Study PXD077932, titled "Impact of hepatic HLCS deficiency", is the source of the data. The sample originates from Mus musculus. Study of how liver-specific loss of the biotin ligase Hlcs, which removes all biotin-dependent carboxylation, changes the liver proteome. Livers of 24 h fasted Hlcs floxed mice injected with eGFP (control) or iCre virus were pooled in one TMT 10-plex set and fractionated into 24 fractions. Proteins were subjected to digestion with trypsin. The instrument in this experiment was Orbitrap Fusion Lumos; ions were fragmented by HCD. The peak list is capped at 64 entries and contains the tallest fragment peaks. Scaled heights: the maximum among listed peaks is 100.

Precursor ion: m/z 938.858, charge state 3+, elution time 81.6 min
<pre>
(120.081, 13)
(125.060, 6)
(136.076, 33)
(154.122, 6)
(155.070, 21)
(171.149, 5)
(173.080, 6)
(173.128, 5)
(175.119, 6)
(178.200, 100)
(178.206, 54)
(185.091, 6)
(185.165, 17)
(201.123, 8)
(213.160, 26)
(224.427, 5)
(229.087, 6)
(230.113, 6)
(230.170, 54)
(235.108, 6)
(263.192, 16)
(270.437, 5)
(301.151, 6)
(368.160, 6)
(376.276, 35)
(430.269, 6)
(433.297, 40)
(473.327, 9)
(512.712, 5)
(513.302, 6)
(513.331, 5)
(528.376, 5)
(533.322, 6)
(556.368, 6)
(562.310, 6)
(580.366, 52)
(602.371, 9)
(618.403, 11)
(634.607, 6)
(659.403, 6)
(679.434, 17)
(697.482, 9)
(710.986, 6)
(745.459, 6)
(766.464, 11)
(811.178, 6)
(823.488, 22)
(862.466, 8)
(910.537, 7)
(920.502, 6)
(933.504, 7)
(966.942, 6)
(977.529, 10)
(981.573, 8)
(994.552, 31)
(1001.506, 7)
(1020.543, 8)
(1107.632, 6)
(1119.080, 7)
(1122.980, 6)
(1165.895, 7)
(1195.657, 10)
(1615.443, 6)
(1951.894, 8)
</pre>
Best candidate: VLVTGAAGQIAYSLLYSIGNGSVFGK[+229.1629] (prob. 0.90)
Matched intensity: 46%
Bond coverage: 11 of 25
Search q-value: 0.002
Protein's organism: Mus musculus
Assignments:
<pre>
(120.081, 13) [imm(F)]
(125.060, 6) [?]
(136.076, 33) [imm(Y)]
(154.122, 6) [?]
(155.070, 21) [?]
(171.149, 5) [?]
(173.080, 6) [?]
(173.128, 5) [?]
(175.119, 6) [?]
(178.200, 100) [?]
(178.206, 54) [?]
(185.091, 6) [?]
(185.165, 17) [a2]
(201.123, 8) [?]
(213.160, 26) [b2]
(224.427, 5) [?]
(229.087, 6) [?]
(230.113, 6) [internal-TGA]
(230.170, 54) [cleaved tag]
(235.108, 6) [?]
(263.192, 16) [?]
(270.437, 5) [?]
(301.151, 6) [internal-TGAA]
(368.160, 6) [?]
(376.276, 35) [y1]
(430.269, 6) [?]
(433.297, 40) [y2]
(473.327, 9) [?]
(512.712, 5) [?]
(513.302, 6) [?]
(513.331, 5) [?]
(528.376, 5) [?]
(533.322, 6) [?]
(556.368, 6) [?]
(562.310, 6) [?]
(580.366, 52) [y3]
(602.371, 9) [?]
(618.403, 11) [?]
(634.607, 6) [?]
(659.403, 6) [?]
(679.434, 17) [y4]
(697.482, 9) [?]
(710.986, 6) [?]
(745.459, 6) [?]
(766.464, 11) [y5]
(811.178, 6) [?]
(823.488, 22) [y6]
(862.466, 8) [?]
(910.537, 7) [b10]
(920.502, 6) [y7-NH3]
(933.504, 7) [?]
(966.942, 6) [?]
(977.529, 10) [y8-NH3]
(981.573, 8) [b11]
(994.552, 31) [y8]
(1001.506, 7) [?]
(1020.543, 8) [?]
(1107.632, 6) [y9]
(1119.080, 7) [?]
(1122.980, 6) [?]
(1165.895, 7) [?]
(1195.657, 10) [?]
(1615.443, 6) [?]
(1951.894, 8) [?]
</pre>